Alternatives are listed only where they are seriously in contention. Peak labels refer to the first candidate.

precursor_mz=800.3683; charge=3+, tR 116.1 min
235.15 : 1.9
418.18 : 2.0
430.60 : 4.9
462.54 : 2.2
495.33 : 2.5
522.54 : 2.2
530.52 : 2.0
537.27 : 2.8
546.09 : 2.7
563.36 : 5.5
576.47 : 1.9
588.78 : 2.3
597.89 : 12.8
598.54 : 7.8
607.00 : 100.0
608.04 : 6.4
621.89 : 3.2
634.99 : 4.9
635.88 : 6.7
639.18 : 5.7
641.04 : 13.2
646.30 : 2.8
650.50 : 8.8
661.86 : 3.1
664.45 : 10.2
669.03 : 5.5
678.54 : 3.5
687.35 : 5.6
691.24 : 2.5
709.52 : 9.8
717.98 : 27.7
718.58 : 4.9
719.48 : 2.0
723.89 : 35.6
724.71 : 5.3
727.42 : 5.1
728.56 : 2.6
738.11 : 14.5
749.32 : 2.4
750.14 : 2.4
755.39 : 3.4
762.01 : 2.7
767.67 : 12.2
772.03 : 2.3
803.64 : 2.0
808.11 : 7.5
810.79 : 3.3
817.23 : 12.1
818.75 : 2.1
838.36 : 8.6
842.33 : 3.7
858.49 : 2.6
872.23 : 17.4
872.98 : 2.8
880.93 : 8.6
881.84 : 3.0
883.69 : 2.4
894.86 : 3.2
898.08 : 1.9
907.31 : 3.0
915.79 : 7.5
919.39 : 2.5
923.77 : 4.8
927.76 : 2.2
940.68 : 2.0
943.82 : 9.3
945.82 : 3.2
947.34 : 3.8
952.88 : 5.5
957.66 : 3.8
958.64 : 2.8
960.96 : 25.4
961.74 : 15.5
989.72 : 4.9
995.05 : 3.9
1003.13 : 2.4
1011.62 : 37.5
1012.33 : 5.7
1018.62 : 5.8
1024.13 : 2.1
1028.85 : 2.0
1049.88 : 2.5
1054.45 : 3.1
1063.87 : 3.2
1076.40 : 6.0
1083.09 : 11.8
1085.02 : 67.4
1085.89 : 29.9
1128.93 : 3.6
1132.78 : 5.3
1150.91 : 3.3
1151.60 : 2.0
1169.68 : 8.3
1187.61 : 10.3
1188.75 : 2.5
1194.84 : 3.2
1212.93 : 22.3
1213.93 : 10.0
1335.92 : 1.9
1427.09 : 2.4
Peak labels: 462.54: y3; 563.36: y4; 597.89: y10-H2O^2+; 607.00: y10^2+; 650.50: y5; 664.45: y11^2+; 717.98: y18-H2O^3+; 723.89: y18^3+; 738.11: y12^2+; 767.67: b6 or y19^3+; 817.23: y14^2+; 838.36: b7; 872.23: y15-H2O^2+; 880.93: y15^2+; 1011.62: y17^2+; 1085.02: y18^2+; 1150.91: y19^2+; 1169.68: b10-H2O; 1187.61: b10; 1188.75: b10 M+1; 1212.93: y10; 1213.93: y10 M+1
Sequences that fit:
  VMFTC[Carbamidomethyl]QASFDPSLQHSTTWR	99%
Modifications: carbamidomethylation on C5
Calculated mass: 2398.0834 Da
Mass error: -0.2 ppm
Intensity explained: 54%
Bond coverage: 12 of 19
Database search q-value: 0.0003
From protein: Neural cell adhesion molecule L1 (L1CAM, A0A3Q1MLS9)
Location: 673-692
Neutral mass: 2398.083 Da
Order not shown by the fragments: T4-C5, P11-H15, T18-R20

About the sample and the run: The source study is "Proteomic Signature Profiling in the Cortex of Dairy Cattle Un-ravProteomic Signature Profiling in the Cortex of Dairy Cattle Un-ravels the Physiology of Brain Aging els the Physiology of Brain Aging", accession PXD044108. Source species: Bos taurus. Experimental condition: material: brain cortex; health: healthy; treatment: adult (7-12 years). The sample was digested using trypsin. Fragmentation by CID; spectra measured on LTQ Orbitrap. Expect fragment mass errors of up to 0.5 m/z.